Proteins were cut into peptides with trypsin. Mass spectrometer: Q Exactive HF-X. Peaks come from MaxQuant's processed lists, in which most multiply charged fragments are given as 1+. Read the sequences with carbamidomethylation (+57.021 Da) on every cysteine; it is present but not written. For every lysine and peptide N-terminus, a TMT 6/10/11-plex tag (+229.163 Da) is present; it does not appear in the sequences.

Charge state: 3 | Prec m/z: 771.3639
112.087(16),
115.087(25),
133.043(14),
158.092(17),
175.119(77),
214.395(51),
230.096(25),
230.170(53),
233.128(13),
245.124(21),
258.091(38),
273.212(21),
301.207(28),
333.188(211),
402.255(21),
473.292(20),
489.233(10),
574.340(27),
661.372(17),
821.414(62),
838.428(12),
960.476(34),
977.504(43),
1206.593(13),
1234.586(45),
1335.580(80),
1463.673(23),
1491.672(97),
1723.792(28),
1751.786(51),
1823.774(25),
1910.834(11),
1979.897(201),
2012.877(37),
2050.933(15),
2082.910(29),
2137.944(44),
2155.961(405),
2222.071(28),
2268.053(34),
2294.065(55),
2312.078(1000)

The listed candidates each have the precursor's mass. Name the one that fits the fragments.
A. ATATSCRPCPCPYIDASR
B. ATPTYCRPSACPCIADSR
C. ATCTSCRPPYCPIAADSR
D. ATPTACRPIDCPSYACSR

A (ATATSCRPCPCPYIDASR).

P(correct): 99%
Fragment assignments: {"175.12": "y1", "333.19": "y3", "1335.58": "y11", "1910.83": "y16", "301.21": "b1", "402.26": "b2", "473.29": "b3", "574.34": "b4", "661.37": "b5", "977.50": "b7", "1234.59": "b9", "1491.67": "b11", "1751.79": "b13", "1979.90": "b15", "2050.93": "b16", "158.09": "y1-NH3", "245.12": "y2-NH3", "960.48": "b7-NH3", "273.21": "a1", "1206.59": "a9", "1463.67": "a11", "1723.79": "a13", "2312.08": "prec", "489.23": "int(PYID)", "112.09": "imm R-NH3", "133.04": "imm C(cam)", "230.17": "tag ion"}